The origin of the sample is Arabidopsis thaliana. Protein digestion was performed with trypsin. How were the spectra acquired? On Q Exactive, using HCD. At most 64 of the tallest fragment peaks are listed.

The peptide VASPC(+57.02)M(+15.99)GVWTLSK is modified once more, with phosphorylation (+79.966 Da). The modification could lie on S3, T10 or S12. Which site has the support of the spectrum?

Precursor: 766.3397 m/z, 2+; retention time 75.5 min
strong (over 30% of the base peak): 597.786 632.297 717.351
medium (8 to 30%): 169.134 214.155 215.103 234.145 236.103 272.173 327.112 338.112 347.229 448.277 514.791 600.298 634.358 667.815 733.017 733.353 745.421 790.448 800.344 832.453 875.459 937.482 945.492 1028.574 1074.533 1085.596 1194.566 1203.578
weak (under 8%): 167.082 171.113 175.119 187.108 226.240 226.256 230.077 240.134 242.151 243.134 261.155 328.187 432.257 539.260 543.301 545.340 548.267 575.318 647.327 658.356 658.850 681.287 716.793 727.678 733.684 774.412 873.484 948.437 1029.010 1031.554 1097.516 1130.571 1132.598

There is a fit between y10(2+) at 597.786, y8 at 937.482 and y10 at 1194.566 and S3, and none between y10(2+) at 597.786, y8 at 937.482 and y10 at 1194.566 and T10. When tested against y2 at 234.145, y10(2+) at 597.786 and y8 at 937.482, the placement at S3 holds and the placement at S12 does not. It is on S3, making the peptide VAS(+79.97)PC(+57.02)M(+15.99)GVWTLSK.

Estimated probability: 99%
Matched peaks: [(632.297, "y11-H3PO4(2+)"), (717.351, "precursor-H3PO4(2+)"), (597.786, "y10(2+)"), (234.145, "y2"), (937.482, "y8"), (667.815, "y12-H3PO4(2+)"), (1194.566, "y10"), (634.358, "y5"), (448.277, "y4"), (790.448, "y7"), (338.112, "b3"), (800.344, "b8-H3PO4"), (347.229, "y3"), (240.134, "b3-H3PO4"), (873.484, "y8-CH4SO"), (1097.516, "y9"), (171.113, "b2"), (681.287, "y11(2+)"), (1130.571, "y10-CH4SO")]